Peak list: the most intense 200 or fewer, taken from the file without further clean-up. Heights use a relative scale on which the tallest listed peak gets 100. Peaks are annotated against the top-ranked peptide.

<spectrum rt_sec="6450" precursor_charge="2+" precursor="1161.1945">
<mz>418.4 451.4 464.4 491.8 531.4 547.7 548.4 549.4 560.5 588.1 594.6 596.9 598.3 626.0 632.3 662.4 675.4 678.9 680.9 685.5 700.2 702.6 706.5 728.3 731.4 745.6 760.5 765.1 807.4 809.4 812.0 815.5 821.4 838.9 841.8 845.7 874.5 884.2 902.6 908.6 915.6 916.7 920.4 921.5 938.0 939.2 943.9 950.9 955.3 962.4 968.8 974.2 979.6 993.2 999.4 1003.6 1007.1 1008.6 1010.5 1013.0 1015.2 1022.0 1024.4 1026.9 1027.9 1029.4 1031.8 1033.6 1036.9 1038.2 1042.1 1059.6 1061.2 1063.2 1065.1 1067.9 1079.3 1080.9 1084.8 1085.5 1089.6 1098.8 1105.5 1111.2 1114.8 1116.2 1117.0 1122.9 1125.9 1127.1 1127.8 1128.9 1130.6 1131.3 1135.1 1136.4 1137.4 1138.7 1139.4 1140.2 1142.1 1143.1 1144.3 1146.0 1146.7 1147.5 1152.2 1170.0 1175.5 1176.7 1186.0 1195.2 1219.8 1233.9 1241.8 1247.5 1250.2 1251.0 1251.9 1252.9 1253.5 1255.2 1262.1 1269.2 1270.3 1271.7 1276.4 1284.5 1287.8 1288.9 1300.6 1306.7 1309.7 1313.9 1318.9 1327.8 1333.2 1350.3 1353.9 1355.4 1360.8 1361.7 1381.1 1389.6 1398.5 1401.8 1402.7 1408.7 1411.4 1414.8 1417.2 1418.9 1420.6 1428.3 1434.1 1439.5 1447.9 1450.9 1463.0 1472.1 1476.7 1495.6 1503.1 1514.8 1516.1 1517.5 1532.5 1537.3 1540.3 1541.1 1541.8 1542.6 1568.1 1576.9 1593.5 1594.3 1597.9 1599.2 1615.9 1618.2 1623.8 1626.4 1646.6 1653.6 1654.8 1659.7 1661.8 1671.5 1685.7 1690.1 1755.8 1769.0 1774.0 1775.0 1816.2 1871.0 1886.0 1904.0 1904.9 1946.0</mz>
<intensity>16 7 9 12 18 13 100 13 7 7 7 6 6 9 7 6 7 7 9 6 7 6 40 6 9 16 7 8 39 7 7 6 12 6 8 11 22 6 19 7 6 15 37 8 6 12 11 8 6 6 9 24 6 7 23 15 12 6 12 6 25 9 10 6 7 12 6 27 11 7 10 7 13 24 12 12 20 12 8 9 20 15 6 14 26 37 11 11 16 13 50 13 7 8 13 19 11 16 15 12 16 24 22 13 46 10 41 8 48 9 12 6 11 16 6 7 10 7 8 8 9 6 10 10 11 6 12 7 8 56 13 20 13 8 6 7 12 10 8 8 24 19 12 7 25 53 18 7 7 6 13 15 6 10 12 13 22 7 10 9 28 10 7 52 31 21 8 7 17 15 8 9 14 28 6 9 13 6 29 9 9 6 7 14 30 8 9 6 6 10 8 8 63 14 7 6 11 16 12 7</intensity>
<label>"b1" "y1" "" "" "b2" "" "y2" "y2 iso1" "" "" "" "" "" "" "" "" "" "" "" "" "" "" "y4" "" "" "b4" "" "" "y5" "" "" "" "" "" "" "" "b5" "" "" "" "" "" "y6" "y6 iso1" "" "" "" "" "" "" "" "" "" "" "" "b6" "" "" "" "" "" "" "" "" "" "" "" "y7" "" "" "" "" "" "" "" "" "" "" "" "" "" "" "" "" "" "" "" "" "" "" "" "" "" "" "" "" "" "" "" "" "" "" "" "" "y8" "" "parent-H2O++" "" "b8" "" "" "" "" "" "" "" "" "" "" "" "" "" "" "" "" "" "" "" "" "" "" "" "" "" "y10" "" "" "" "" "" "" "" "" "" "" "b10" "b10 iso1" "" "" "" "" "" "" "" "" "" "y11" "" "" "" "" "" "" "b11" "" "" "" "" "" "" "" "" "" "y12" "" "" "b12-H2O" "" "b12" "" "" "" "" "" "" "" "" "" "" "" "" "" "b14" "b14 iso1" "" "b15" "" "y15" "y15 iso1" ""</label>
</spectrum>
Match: [TMTpro]-IITLEEGDIILTGTPK[TMTpro] (99%)
Modifications: a TMTpro tag on the N-terminus and a TMTpro tag on K16; Elemental formula: C93[13C]14H183N19[15N]4O32; Calculated monoisotopic mass: 2320.3751 Da; Precursor mass error: -0.3 ppm; Backbone bonds with an ion: 12 of 15; Organism: Homo sapiens; Precursor neutral mass: 2320.374 Da

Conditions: This one is from Homo sapiens. Conditions of this sample: material: cultured cells; health: pancreatic ductal adenocarcinoma (KRAS mutant); extract: total peptides (global proteome); multiplexed conditions: SCH772984 1 uM vs vehicle (DMSO), 1 h and 24 h; fraction: 8. Cleavage enzyme: trypsin. Acquisition details: instrument Orbitrap Fusion Lumos, fragmentation CID. MS2 resolution: low (0.5 m/z tolerance).